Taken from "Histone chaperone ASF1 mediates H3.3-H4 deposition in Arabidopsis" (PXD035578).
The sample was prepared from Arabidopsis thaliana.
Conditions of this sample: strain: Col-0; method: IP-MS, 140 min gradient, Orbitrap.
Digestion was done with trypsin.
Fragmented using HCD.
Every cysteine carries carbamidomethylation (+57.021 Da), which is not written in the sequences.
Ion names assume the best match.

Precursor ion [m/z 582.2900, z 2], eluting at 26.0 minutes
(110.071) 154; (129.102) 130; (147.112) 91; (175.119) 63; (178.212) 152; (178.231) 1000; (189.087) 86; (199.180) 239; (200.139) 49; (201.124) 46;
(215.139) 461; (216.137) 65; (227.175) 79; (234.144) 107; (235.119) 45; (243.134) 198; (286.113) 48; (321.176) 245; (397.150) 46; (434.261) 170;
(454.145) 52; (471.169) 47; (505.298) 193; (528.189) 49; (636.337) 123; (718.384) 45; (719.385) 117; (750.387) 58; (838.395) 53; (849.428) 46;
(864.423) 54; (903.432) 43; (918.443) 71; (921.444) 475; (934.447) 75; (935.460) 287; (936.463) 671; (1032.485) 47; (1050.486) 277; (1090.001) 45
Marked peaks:
| m/z | ion |
|---|---|
| 147.112 | y_1 +K |
| 234.144 | y_2 +S |
| 321.176 | y_3 +S |
| 434.261 | y_4 +L |
| 505.298 | y_5 +A |
| 636.337 | y_6 +M |
| 750.387 | y_7 +N |
| 864.423 | y_8 +N |
| 921.444 | y_9 +G |
| 1050.486 | y_10 +E |
| 243.134 | b_2 +IE |
| 129.102 | y_1-H2O |
| 903.432 | y_9-H2O |
| 1032.485 | y_10-H2O |
| 215.139 | a_2 |
| 201.124 | internal-LS |
| 286.113 | internal-GNN |
Putative IDs: {"IEGNNMALSSK": "99%"}
PTMs: none
Explained intensity: 44%
Neutral mass: 1162.565 Da
Stretches of unproven order: none